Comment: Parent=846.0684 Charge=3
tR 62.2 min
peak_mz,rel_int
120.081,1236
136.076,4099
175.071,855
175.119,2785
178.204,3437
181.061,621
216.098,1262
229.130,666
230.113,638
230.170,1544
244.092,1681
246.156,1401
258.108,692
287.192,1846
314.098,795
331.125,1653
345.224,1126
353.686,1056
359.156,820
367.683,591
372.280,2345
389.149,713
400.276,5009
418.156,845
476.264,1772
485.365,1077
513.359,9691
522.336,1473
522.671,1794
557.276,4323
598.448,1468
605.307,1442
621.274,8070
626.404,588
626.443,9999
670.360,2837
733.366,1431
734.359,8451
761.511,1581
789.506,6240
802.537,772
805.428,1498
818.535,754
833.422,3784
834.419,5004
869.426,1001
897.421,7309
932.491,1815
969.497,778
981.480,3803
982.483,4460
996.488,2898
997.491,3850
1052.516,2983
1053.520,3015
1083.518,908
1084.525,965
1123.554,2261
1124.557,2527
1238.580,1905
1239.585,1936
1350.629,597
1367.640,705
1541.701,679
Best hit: [+229.1629]-EM[+15.9949]DIYVSSQDAAFTQEMVAR
Assignment confidence: 99%
Modified residues: a TMT 6/10/11-plex tag on the N-terminus and oxidation on M2
Elemental formula: C105[13C]4H171N26[15N]O38S2
Calculated mass: 2535.1824 Da
Precursor error: +0.4 ppm
Explained intensity: 59%
Residues the ladder does not order: E1-D3, S8-Q9
Matched peaks:
- 175.119: y1
- 246.156: y2
- 345.224: y3
- 476.264: y4
- 605.307: y5
- 733.366: y6
- 834.419: y7
- 981.480: y8
- 1052.516: y9
- 1123.554: y10
- 1238.580: y11
- 621.274: b3
- 734.359: b4
- 897.421: b5
- 996.488: b6
- 1083.518: b7
- 229.130: y2-NH3
- 557.276: b3-CH4SO
- 670.360: b4-CH4SO
- 833.422: b5-CH4SO
- 932.491: b6-CH4SO
- 869.426: a5
- 258.108: internal-DAA
- 331.125: internal-SQD
- 359.156: internal-TQE
- 389.149: internal-QEM
- 418.156: internal-SSQD
- 120.081: immonium F
- 136.076: immonium Y
- 230.170: whole tag
- 982.483: y8 isotope
- 1053.520: y9 isotope
- 1084.525: b7 isotope
- 1124.557: y10 isotope
- 1239.585: y11 isotope

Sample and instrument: Material from Mus musculus was analysed. Experimental condition: run type: fraction series; material: liver; genotype: Hlcs floxed; time: 24 h fasted; tmt mix: eGFP-injected control and iCre-injected Hlcs liver knockout; fraction: 24. Proteins were cut into peptides with trypsin. Tandem mass spectra were obtained on Orbitrap Fusion Lumos by means of HCD fragmentation.